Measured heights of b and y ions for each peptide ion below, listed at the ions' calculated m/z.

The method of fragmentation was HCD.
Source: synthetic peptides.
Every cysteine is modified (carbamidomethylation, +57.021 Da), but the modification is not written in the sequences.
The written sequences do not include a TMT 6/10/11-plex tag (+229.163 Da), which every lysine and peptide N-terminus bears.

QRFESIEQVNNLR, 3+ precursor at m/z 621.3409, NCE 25
mz=560.303 int=100 <b7 2+>; mz=175.119 int=50 <y1>; mz=395.724 int=50 <b4 2+>; mz=624.333 int=50 <b8 2+>; mz=743.416 int=50 <y6>; mz=787.910 int=50 <b11 2+>

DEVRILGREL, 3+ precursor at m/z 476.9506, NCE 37
mz=474.240 int=100 <b2>; mz=478.306 int=94 <y8 2+>; mz=345.197 int=44 <b1>; mz=587.351 int=40 <y5>; mz=365.208 int=33 <b4 2+>; mz=542.827 int=22 <y9 2+>; mz=700.435 int=19 <y6>; mz=506.803 int=14 <b7 2+>
mz=573.308 int=13 <b3>; mz=132.102 int=9 <y1>; mz=428.772 int=3 <y7 2+>; mz=294.179 int=2 <y5 2+>; mz=417.246 int=2 <y3>; mz=261.145 int=1 <y2>

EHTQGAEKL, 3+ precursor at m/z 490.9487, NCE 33
mz=746.461 int=100 <y5>; mz=489.360 int=82 <y2>; mz=618.402 int=71 <y3>; mz=496.272 int=61 <b2>; mz=391.703 int=59 <b5 2+>; mz=363.193 int=43 <b4 2+>; mz=597.319 int=33 <b3>; mz=359.213 int=26 <b1>
mz=427.222 int=26 <b6 2+>; mz=299.163 int=25 <b3 2+>; mz=248.639 int=21 <b2 2+>; mz=689.440 int=19 <y4>; mz=132.102 int=11 <y1>

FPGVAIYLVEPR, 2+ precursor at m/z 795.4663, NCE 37
mz=272.172 int=100 <y2>; mz=377.239 int=95 <b1>; mz=1213.694 int=91 <y11>; mz=814.502 int=25 <b6>; mz=701.418 int=24 <b5>; mz=977.566 int=17 <b7>; mz=175.119 int=15 <y1>; mz=630.381 int=12 <b4>
mz=960.551 int=12 <y8>; mz=1090.650 int=11 <b8>; mz=776.430 int=10 <y6>; mz=1318.761 int=8 <b10>; mz=531.313 int=7 <b3>; mz=889.514 int=7 <y7>; mz=1116.641 int=7 <y10>; mz=613.367 int=5 <y5>
mz=1189.718 int=5 <b9>; mz=401.214 int=4 <y3>; mz=500.283 int=4 <y4>; mz=474.291 int=3 <b2>; mz=1059.620 int=3 <y9>; mz=607.351 int=1 <y11 2+>

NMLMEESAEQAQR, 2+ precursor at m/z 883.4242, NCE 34
mz=344.213 int=100 <b1>; mz=475.254 int=99 <b2>; mz=588.338 int=87 <b3>; mz=175.119 int=68 <y1>; mz=1178.511 int=61 <y10>; mz=502.273 int=58 <y4>; mz=719.378 int=54 <b4>; mz=789.385 int=50 <y7>
mz=848.421 int=50 <b5>; mz=1291.595 int=45 <y11>; mz=977.463 int=39 <b6>; mz=918.428 int=38 <y8>; mz=1047.470 int=38 <y9>; mz=1264.575 int=38 <b9>; mz=1422.635 int=30 <y12>; mz=1064.495 int=22 <b7>
mz=1135.532 int=19 <b8>; mz=702.353 int=16 <y6>; mz=374.215 int=14 <y3>; mz=1392.634 int=14 <b10>; mz=1591.729 int=12 <b12>; mz=303.178 int=10 <y2>; mz=631.316 int=10 <y5>; mz=1463.671 int=7 <b11>
mz=524.239 int=2 <y9 2+>

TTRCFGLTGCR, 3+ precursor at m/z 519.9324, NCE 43
mz=175.119 int=100 <y1>; mz=493.219 int=79 <y4>; mz=663.324 int=75 <y6>; mz=294.687 int=41 <b3 2+>; mz=392.171 int=40 <y3>; mz=476.747 int=40 <b6 2+>; mz=810.393 int=33 <y7>; mz=606.303 int=27 <y5>
mz=331.218 int=26 <b1>; mz=533.289 int=26 <b7 2+>; mz=432.266 int=22 <b2>; mz=970.423 int=21 <y8>; mz=612.324 int=19 <b9 2+>; mz=692.339 int=16 <b10 2+>; mz=583.813 int=15 <b8 2+>; mz=614.290 int=11 <y10 2+>
mz=374.702 int=9 <b4 2+>; mz=588.367 int=9 <b3>; mz=335.150 int=8 <y2>; mz=952.487 int=6 <b6>; mz=563.766 int=5 <y9 2+>; mz=448.237 int=4 <b5 2+>

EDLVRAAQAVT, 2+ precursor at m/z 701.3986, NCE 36
mz=592.335 int=100 <b9 2+>; mz=641.869 int=82 <b10 2+>; mz=474.240 int=51 <b2>; mz=556.817 int=48 <b8 2+>; mz=928.557 int=35 <y9>; mz=421.750 int=17 <b5 2+>; mz=587.324 int=17 <b3>; mz=359.213 int=15 <b1>
mz=686.392 int=15 <b4>; mz=492.787 int=10 <b7 2+>; mz=1043.584 int=10 <y10>; mz=1183.663 int=10 <b9>; mz=219.134 int=7 <y2>; mz=1112.626 int=6 <b8>; mz=815.473 int=5 <y8>; mz=120.066 int=4 <y1>
mz=457.269 int=4 <b6 2+>; mz=716.405 int=4 <y7>; mz=842.493 int=3 <b5>; mz=984.568 int=3 <b7>

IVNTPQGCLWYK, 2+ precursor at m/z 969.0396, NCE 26
mz=1280.666 int=100 <y8>; mz=657.413 int=99 <b4>; mz=376.276 int=80 <y1>; mz=343.254 int=68 <b1>; mz=442.323 int=56 <b2>; mz=539.339 int=43 <y2>; mz=556.366 int=38 <b3>; mz=1495.756 int=35 <y10>
mz=1594.825 int=33 <y11>; mz=725.418 int=23 <y3>; mz=1055.555 int=22 <y6>; mz=1398.740 int=22 <b10>; mz=1561.803 int=17 <b11>; mz=1212.661 int=16 <b9>; mz=1099.577 int=14 <b8>; mz=1381.714 int=14 <y9>
mz=882.525 int=12 <b6>

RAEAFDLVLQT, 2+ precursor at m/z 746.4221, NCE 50
mz=460.245 int=100 <b6 2+>; mz=919.484 int=60 <b6>; mz=386.271 int=16 <b1>; mz=586.351 int=16 <b3>; mz=120.066 int=14 <y1>; mz=402.732 int=12 <b5 2+>; mz=657.388 int=9 <b4>; mz=804.457 int=8 <b5>
mz=457.308 int=4 <b2>; mz=516.787 int=3 <b7 2+>; mz=1032.568 int=3 <b7>; mz=248.124 int=1 <y2>

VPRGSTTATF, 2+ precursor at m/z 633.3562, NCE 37
mz=329.239 int=100 <b1>; mz=267.134 int=89 <y2>; mz=550.817 int=81 <b9 2+>; mz=937.474 int=80 <y9>; mz=500.293 int=76 <b8 2+>; mz=166.086 int=74 <y1>; mz=464.774 int=55 <b7 2+>; mz=999.578 int=22 <b8>
mz=928.541 int=16 <b7>; mz=414.250 int=12 <b6 2+>; mz=363.727 int=6 <b5 2+>; mz=1100.626 int=6 <b9>; mz=582.393 int=5 <b3>; mz=827.494 int=4 <b6>; mz=338.171 int=2 <y3>; mz=639.414 int=1 <b4>
mz=726.446 int=1 <b5>

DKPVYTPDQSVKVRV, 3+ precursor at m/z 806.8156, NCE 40
mz=522.840 int=100 <y7 2+>; mz=531.323 int=95 <b5 2+>; mz=345.197 int=83 <b1>; mz=1044.673 int=78 <y7>; mz=1256.752 int=73 <y9>; mz=449.792 int=71 <b4 2+>; mz=628.880 int=46 <y9 2+>; mz=702.455 int=41 <b2>
mz=581.847 int=39 <b6 2+>; mz=687.887 int=32 <b8 2+>; mz=400.258 int=27 <b3 2+>; mz=351.731 int=22 <b2 2+>; mz=1061.640 int=22 <b5>; mz=274.187 int=20 <y2>; mz=898.576 int=20 <b4>; mz=1159.700 int=20 <y8>
mz=1037.625 int=17 <y14 2+>; mz=1357.800 int=17 <y10>; mz=1374.767 int=17 <b8>; mz=916.614 int=15 <y6>; mz=1716.985 int=15 <y13>; mz=373.256 int=12 <y3>; mz=1520.863 int=12 <y11>; mz=730.514 int=10 <y4>
mz=799.508 int=10 <b3>

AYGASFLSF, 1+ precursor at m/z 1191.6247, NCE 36
mz=679.361 int=100 <b5>; mz=592.329 int=75 <b4>; mz=301.207 int=73 <b1>; mz=521.292 int=72 <b3>; mz=464.271 int=45 <b2>; mz=826.430 int=45 <b6>; mz=939.514 int=16 <b7>; mz=1026.546 int=6 <b8>
mz=253.118 int=3 <y2>; mz=166.086 int=1 <y1>

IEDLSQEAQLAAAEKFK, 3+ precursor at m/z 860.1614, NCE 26
mz=587.324 int=100 <b3>; mz=996.580 int=83 <y14 2+>; mz=440.805 int=59 <y3 2+>; mz=376.276 int=45 <y1>; mz=767.971 int=42 <y10 2+>; mz=523.344 int=40 <y2>; mz=343.254 int=36 <b1>; mz=1028.570 int=35 <b15 2+>
mz=576.363 int=33 <y6 2+>; mz=611.882 int=33 <y7 2+>; mz=540.845 int=30 <y5 2+>; mz=472.297 int=29 <b2>; mz=700.408 int=28 <b4>; mz=940.038 int=24 <y13 2+>; mz=1102.104 int=23 <b16 2+>; mz=668.424 int=22 <y8 2+>
mz=1080.682 int=22 <y5>; mz=1118.615 int=22 <y16 2+>; mz=1151.719 int=22 <y6>; mz=1222.756 int=20 <y7>; mz=505.326 int=19 <y4 2+>; mz=1054.094 int=18 <y15 2+>; mz=732.453 int=17 <y9 2+>; mz=787.440 int=17 <b5>
mz=915.498 int=15 <b6>; mz=880.602 int=14 <y3>; mz=1044.541 int=14 <b7>; mz=832.493 int=13 <y11 2+>; mz=896.522 int=9 <y12 2+>; mz=1356.721 int=7 <b10>; mz=1427.758 int=5 <b11>; mz=1698.875 int=5 <b14>
mz=1498.795 int=4 <b12>

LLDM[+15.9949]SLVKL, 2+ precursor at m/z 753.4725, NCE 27
mz=571.365 int=100 <b3>; mz=687.925 int=92 <b8 2+>; mz=935.580 int=51 <y6>; mz=343.254 int=41 <b1>; mz=456.338 int=33 <b2>; mz=489.360 int=32 <y2>; mz=1163.691 int=19 <y8>; mz=588.428 int=16 <y3>
mz=1050.607 int=15 <y7>; mz=1017.585 int=13 <b7>; mz=788.544 int=12 <y5>; mz=701.512 int=9 <y4>; mz=718.401 int=9 <b4>; mz=805.433 int=5 <b5>; mz=918.517 int=5 <b6>